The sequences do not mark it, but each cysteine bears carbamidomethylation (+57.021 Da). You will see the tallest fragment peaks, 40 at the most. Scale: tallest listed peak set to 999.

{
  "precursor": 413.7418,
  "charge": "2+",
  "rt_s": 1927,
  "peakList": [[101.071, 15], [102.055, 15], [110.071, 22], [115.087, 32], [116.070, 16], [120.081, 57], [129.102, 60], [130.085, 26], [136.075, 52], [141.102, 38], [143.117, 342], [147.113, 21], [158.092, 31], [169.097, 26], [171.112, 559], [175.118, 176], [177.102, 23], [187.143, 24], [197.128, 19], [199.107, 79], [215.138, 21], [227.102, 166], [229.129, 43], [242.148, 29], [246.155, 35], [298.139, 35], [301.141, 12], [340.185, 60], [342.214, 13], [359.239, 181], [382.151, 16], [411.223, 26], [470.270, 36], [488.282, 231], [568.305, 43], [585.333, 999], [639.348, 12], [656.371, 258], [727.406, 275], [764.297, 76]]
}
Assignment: VAAPEIAR, confident, 99%
Chemical formula: C36H63N11O11; Precursor error: -2.2 ppm; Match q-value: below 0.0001; Protein: FAD-binding FR-type domain-containing protein (HMPREF9195_00910, A0AA87TF45); Measured neutral mass: 825.469 Da; Order taken from the database: none
Fragment annotation: 175.118 = y1 | 246.155 = y2 | 359.239 = y3 | 488.282 = y4 | 585.333 = y5 | 656.371 = y6 | 727.406 = y7 | 171.112 = b2 | 242.148 = b3 | 158.092 = y1-NH3 | 229.129 = y2-NH3 | 342.214 = y3-NH3 | 470.270 = y4-H2O | 568.305 = y5-NH3 | 639.348 = y6-NH3 | 143.117 = a2 | 141.102 = int. AP-CO | 169.097 = int. AP | 199.107 = int. PE-CO | 227.102 = int. PE | 298.139 = int. APE | 340.185 = int. PEI | 411.223 = int. APEI | 102.055 = imm(E)

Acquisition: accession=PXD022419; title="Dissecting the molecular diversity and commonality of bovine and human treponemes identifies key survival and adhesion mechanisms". The sample: material: cell pellet. Proteolysis was carried out with trypsin. The mass spectrometer was Q Exactive.